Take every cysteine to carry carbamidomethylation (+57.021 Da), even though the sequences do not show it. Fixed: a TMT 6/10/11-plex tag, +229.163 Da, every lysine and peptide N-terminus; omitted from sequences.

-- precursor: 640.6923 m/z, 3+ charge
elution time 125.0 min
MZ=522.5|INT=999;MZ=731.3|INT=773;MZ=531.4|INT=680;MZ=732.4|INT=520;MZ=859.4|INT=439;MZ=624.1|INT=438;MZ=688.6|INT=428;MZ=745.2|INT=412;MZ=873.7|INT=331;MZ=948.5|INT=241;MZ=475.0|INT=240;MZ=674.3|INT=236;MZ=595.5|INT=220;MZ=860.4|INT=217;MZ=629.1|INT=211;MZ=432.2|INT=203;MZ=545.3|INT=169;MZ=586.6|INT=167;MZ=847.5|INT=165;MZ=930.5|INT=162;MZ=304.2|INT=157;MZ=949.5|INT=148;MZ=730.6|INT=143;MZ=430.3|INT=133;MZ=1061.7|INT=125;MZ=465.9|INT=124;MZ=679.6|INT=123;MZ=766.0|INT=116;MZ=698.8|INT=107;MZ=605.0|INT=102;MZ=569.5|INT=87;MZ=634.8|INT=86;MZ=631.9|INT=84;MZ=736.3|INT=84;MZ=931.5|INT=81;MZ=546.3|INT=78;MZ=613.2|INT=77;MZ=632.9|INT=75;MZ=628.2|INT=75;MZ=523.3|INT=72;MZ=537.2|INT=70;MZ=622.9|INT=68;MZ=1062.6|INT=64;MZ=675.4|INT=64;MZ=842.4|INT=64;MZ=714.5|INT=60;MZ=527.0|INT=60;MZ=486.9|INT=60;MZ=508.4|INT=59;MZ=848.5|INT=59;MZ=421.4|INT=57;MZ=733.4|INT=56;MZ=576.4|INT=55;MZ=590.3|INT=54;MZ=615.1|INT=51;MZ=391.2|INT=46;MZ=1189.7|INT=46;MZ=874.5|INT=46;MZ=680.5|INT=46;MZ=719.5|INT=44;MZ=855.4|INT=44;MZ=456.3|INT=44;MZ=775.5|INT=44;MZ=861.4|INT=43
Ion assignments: y2 at 304.2, y7²⁺ at 430.3, y3 at 432.2, b2 at 456.3, b6²⁺ at 475.0, y8²⁺ at 486.9, b7-H2O²⁺ at 522.5, b7²⁺ at 531.4, y4 at 545.3, y4+i at 546.3, b3 at 569.5, b8-H2O²⁺ or y10-NH3²⁺ at 586.6, b8²⁺ at 595.5, b9²⁺ at 624.1, parent-H2O³⁺ at 634.8, y5 at 674.3, y5+i at 675.4, b10-H2O²⁺ at 679.6, b10²⁺ at 688.6, b4-H2O at 714.5, y6 at 731.3, b11²⁺ at 745.2, y7-NH3 at 842.4, b5 at 847.5, b5+i at 848.5, y7 at 859.4, y7+i at 860.4, b13²⁺ at 873.7, b6-H2O at 930.5, b6-H2O+i at 931.5, b6 at 948.5, b6+i at 949.5, b7 at 1061.7, b7+i at 1062.6, b8 at 1189.7
Candidate: LLLYDTLQGELQER
Confidence in the match: confident
Modified residues: only the fixed ones; Calculated monoisotopic mass: 1919.0567 Da; Error: -0.8 ppm; Share of listed intensity explained: 75%; Cleavages seen: 11 of 13; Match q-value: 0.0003; Precursor neutral mass: 1919.055 Da; Order not fixed by the main ion series: L1-L2, Y4-D5

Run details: Sample origin: Homo sapiens. Sample details: fraction: 18. The sample was digested using trypsin. For these measurements the instrument was Orbitrap Fusion Lumos and fragmentation was done by CID. Fragments were measured at unit resolution, so match them within 0.5 m/z.